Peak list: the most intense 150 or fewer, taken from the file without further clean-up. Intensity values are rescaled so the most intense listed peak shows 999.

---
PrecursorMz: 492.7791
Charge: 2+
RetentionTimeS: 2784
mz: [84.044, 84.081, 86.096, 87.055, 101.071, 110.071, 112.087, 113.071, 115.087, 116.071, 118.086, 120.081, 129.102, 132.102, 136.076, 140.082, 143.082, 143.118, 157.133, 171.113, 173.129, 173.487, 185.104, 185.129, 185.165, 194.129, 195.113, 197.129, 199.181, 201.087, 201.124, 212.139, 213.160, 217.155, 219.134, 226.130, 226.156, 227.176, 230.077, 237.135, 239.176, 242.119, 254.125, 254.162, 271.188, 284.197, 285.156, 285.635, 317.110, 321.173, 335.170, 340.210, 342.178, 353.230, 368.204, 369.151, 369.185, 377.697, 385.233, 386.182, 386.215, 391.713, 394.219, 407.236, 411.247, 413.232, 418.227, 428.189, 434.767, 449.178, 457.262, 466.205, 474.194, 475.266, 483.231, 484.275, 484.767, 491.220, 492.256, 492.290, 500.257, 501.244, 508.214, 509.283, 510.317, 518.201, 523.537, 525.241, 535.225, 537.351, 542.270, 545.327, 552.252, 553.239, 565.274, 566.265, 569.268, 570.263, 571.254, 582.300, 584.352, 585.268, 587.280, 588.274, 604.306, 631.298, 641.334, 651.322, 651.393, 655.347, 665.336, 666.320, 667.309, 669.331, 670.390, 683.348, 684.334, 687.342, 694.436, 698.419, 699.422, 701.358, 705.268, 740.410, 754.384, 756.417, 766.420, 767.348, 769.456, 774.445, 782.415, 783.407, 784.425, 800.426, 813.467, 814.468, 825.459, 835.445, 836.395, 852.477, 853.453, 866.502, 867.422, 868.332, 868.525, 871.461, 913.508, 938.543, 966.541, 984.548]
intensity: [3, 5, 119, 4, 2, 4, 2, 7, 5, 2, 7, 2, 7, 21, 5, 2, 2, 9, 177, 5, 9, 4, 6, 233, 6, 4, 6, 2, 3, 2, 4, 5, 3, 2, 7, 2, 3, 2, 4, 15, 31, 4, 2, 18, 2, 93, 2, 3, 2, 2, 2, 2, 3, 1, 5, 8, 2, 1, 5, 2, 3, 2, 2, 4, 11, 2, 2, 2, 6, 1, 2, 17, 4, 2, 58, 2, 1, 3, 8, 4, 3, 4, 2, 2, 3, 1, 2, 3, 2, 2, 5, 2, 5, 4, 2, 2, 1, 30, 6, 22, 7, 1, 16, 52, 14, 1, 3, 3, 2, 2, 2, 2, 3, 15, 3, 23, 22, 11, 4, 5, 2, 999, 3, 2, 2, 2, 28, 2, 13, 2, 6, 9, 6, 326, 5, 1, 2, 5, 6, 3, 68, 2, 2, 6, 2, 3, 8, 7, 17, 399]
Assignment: ALVPRNDSL, 0.99
PTMs: none
Calculated monoisotopic mass: 983.5400 Da
Share of listed intensity explained: 83%
Bond coverage: 8 of 8
Protein: Holliday junction recognition protein (HJURP, Q8NCD3)
Taxon: Homo sapiens
Residues the ladder does not order: none
Assignments: y6+ (701.36); p+ (984.55); y7+ (800.43); b2+ (185.13); a2+ (157.13); immonium L/I (86.10); b3+ (284.20); b8+ (853.45); int PRND (483.23); int PRNDS (570.26); b7+ (766.42); y6-H2O+ (683.35); y6-NH3+ (684.33); y1+ (132.10); int PR (254.16); y5-NH3+ (587.28); y5+ (604.31); y7-NH3+ (783.41); y8+ (913.51); y2+ (219.13); int LV-CO (185.17); y7-H2O+ (782.42); b8-H2O+ (835.45); int PRN (368.20); y2-H2O+ (201.12); int ND (230.08); immonium N (87.06); int LV (213.16); y6-H2O++ (342.18); y7-H2O++ (391.71); a8+ (825.46); int VP (197.13); y8++ (457.26); b5+ (537.35); immonium R-NH3 (112.09); int NDS (317.11); b8-H2O++ (418.23); b6+ (651.39); int VPR (353.23)

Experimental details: The biological source of the sample is Homo sapiens. Recorded for this sample: run type: fraction series; strain: SK-N-MC expressing HLA-A*02:01; material: cells; health: Ewing sarcoma; treatment: untreated; extract: HLA class I peptides (bb7.2 immunoprecipitation); fraction: 6. Enzyme field: none; sample not digested. Acquisition instrument: Orbitrap Fusion.